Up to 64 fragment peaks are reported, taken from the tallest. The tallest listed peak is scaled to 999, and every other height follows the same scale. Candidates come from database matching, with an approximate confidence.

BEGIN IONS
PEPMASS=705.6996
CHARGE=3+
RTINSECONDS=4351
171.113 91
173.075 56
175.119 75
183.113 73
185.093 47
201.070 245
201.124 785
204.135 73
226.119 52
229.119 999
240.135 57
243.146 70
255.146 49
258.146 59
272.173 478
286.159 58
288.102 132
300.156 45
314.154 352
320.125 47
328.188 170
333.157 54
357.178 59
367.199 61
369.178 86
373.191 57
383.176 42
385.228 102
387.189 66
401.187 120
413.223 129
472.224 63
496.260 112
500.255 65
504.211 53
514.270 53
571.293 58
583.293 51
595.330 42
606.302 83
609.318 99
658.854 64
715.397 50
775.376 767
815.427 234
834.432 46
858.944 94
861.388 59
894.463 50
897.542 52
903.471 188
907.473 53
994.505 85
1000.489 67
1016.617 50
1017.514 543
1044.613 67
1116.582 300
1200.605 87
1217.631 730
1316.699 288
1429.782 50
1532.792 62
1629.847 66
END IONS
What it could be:
1. VEVASPCLVTVNKPNYEPR, 0.70
2. VEVASPCIVTVNKPNYEPR, 0.30
Precursor neutral mass: 2114.077 Da
Ions assigned (best match):
  229.12 b2
  201.12 a2
  775.38 y6
  1217.63 y10
  1017.51 y8
  272.17 y2
  314.15 internal PCL
  1116.58 y9
  1316.70 y11
  201.07 internal PC
  815.43 y14++
  903.47 y7
  328.19 b3
  288.10 internal SPC
  413.22 internal PCLV
  401.19 internal SPCL
  609.32 y10++
  858.94 y15++
  171.11 internal VA
  1200.61 y10-NH3
  175.12 y1
  243.15 internal NK
  1000.49 y8-NH3
  1629.85 y14
  387.19 internal EVAS
  500.26 y8-H2O++
  658.85 y11++
  1532.79 y13
  258.15 internal VAS
  240.14 internal VAS-H2O
  173.08 internal PC-CO
  514.27 internal PCLVT
  504.21 internal PNYE
  1429.78 y12
  894.46 y16++
  715.40 y12++
  255.15 y2-NH3
  185.09 internal SP
  300.16 internal EVA

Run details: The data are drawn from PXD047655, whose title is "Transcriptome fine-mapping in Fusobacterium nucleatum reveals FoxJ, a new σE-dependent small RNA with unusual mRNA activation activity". Material from Fusobacterium nucleatum subsp. nucleatum ATCC 23726 was analysed. Enzyme used for proteolysis: trypsin. Which instrument and fragmentation? Orbitrap Fusion and HCD.